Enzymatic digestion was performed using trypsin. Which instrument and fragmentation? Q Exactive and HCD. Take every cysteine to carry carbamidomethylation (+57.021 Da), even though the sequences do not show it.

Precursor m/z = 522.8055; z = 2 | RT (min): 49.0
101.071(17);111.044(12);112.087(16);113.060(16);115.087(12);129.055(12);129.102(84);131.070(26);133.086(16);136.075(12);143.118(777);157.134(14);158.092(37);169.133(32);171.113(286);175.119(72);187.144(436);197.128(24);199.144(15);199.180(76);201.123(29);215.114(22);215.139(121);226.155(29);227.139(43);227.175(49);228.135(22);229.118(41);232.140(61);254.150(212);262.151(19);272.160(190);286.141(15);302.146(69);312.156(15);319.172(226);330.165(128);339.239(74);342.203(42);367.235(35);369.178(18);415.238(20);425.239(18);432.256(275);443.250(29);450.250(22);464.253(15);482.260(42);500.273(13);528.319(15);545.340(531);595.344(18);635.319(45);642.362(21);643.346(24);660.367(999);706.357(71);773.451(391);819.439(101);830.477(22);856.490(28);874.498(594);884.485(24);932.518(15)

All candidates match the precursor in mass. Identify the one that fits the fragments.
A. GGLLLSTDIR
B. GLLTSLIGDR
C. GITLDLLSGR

It's C: GITLDLLSGR.

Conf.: 99%
Annotated peaks: 112.087: imm. R-NH3 | 143.118: a2 | 158.092: y1-NH3 | 171.113: b2 | 175.119: y1 | 187.144: internal IT-CO | 197.128: internal IT-H2O | 199.180: internal LL-CO | 201.123: internal LS | 215.114: y2-NH3 | 215.139: internal IT | 227.175: internal LL | 229.118: internal LD | 232.140: y2 | 254.150: b3-H2O | 272.160: b3 | 302.146: y3-NH3 | 312.156: internal TLD-H2O | 319.172: y3 | 330.165: internal TLD | 342.203: internal LDL | 367.235: b4-H2O | 432.256: y4 | 443.250: internal ITLD | 482.260: b5-H2O | 500.273: b5 | 528.319: y5-NH3 | 545.340: y5 | 595.344: b6-H2O | 642.362: y6-H2O | 643.346: y6-NH3 | 660.367: y6 | 773.451: y7 | 856.490: y8-H2O | 874.498: y8